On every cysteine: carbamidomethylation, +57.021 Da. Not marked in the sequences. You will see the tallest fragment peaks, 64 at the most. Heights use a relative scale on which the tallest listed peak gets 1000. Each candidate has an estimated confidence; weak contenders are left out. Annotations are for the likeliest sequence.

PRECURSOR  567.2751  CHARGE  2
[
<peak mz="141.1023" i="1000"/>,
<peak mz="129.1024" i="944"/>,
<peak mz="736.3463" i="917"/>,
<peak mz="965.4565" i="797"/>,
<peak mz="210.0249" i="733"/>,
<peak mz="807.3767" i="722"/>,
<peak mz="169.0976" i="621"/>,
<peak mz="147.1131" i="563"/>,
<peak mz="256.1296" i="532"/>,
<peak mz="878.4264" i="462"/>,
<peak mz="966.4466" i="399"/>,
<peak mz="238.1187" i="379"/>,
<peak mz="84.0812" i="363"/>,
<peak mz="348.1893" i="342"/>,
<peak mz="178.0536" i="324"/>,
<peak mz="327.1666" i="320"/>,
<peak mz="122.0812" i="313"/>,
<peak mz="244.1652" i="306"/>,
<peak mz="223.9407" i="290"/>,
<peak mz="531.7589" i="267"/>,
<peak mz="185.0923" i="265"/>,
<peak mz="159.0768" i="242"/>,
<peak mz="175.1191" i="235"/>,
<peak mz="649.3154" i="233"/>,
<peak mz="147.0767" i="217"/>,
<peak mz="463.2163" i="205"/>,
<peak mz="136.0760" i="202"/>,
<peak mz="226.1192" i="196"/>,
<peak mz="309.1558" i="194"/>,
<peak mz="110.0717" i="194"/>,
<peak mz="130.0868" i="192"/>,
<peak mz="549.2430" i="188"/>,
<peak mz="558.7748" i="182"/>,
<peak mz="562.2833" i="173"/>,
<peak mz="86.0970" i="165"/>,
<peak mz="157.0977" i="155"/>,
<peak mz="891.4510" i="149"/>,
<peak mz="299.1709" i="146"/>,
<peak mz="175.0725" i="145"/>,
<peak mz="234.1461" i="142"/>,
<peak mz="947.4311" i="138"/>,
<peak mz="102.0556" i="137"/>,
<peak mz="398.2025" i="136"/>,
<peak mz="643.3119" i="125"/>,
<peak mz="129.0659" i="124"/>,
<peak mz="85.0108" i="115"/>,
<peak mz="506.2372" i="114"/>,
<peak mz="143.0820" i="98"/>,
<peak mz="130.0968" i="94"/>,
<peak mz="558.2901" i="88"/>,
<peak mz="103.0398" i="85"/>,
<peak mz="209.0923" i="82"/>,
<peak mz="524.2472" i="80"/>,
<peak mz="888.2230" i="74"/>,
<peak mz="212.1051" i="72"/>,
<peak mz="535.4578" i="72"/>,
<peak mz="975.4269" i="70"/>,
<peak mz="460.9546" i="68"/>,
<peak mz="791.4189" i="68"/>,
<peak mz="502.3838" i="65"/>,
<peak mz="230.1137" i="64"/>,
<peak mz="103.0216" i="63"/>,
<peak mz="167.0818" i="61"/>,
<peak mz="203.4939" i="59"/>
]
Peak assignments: {"K-NH3 immonium": 84.0812, "y1-H2O": 129.1024, "y1-NH3": 130.0868, "a2": 141.1023, "int AA": 143.0820, "int SS-CO": 147.0767, "y1": 147.1131, "int PS-CO": 157.0977, "int SA": 159.0768, "int PS-H2O": 167.0818, "b2": 169.0976, "int SS": 175.0725, "int PS": 185.0923, "int SAA-H2O": 212.1051, "int SAA": 230.1137, "y2": 234.1461, "b3-H2O": 238.1187, "b3": 256.1296, "a4": 299.1709, "b4-H2O": 309.1558, "b4": 327.1666, "y3": 348.1893, "b5": 398.2025, "y4": 463.2163, "y11^2+": 531.7589, "y5": 562.2833, "y6": 649.3154, "y7": 736.3463, "y8": 807.3767, "y9": 878.4264, "y10": 965.4565}
Top hit: APSAASSVDNSK (confidence 0.99)
Modified residues: none
Chemical formula: C45H76N14O20
Calculated monoisotopic mass: 1132.5360 Da
Intensity explained: 66%
Cleavages seen: 11 of 11
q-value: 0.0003
Protein: Negative growth regulatory protein NGR1 (NGR1, P32831)
Protein positions: 457-468
Species: Saccharomyces cerevisiae
Measured neutral mass: 1132.536 Da
Order not shown by the fragments: none

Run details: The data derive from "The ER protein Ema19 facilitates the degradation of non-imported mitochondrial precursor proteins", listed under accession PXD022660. The study covers Chlamydomonas reinhardtii and Saccharomyces cerevisiae. The sample: material: cell lysate; medium: full medium with 2% glucose; extract: GFP-Trap co-immunoprecipitation, on-bead tryptic digest. Peptides were produced with trypsin as the protease. These spectra were measured on Q Exactive HF. Note that fragments of known charge are reported as if singly charged.